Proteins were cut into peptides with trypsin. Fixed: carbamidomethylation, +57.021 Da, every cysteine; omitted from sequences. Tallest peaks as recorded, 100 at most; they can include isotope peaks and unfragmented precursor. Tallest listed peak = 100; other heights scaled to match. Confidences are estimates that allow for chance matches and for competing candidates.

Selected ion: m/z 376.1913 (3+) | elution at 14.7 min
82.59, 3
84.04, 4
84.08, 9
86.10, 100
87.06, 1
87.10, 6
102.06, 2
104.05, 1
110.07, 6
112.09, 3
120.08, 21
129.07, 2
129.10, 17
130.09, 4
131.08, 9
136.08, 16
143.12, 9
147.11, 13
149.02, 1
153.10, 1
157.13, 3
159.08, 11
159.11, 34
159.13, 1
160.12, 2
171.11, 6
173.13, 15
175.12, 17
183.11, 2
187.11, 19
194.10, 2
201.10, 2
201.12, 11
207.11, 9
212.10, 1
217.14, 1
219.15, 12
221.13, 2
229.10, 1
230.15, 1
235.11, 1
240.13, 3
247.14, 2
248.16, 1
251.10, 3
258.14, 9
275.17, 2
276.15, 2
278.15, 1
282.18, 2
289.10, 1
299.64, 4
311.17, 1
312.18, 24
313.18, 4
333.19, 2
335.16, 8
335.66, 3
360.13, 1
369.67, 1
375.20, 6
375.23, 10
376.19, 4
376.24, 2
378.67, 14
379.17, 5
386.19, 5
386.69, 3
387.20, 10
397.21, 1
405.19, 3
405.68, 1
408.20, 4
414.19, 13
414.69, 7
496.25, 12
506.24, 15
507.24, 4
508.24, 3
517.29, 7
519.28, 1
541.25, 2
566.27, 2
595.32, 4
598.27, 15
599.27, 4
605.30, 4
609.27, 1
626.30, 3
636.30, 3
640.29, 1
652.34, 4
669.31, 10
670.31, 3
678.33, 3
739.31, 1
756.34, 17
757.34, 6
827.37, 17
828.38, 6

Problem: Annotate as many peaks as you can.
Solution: {"86.10": "imm L/I", "87.06": "imm N", "87.10": "imm L/I isotope", "110.07": "imm H", "112.09": "imm R-17", "129.07": "int(AG)", "131.08": "int(AS-28)", "143.12": "int(VA-28)", "159.08": "int(AS)", "159.11": "int(SV-28)", "160.12": "int(SV-28) isotope", "171.11": "int(VA)", "173.13": "a2", "175.12": "y1", "183.11": "b2-18", "187.11": "int(SV)", "201.12": "b2", "240.13": "int(SVA-18)", "258.14": "int(SVA)", "282.18": "b3-18", "299.64": "y5^2+", "312.18": "y2", "313.18": "y2 isotope", "335.16": "y6^2+", "335.66": "y6^2+ isotope", "369.67": "y7-18^2+", "378.67": "y7^2+", "405.19": "y8-18^2+", "405.68": "y8-17^2+", "414.19": "y8^2+", "414.69": "y8^2+ isotope", "541.25": "y4", "598.27": "y5", "599.27": "y5 isotope", "669.31": "y6", "670.31": "y6 isotope", "739.31": "y7-17", "756.34": "y7", "757.34": "y7 isotope", "827.37": "y8", "828.38": "y8 isotope"}

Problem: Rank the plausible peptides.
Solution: ISVASAGNDHR [very high]

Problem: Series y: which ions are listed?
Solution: y1, y2, y4, y5, y6, y7 and y8.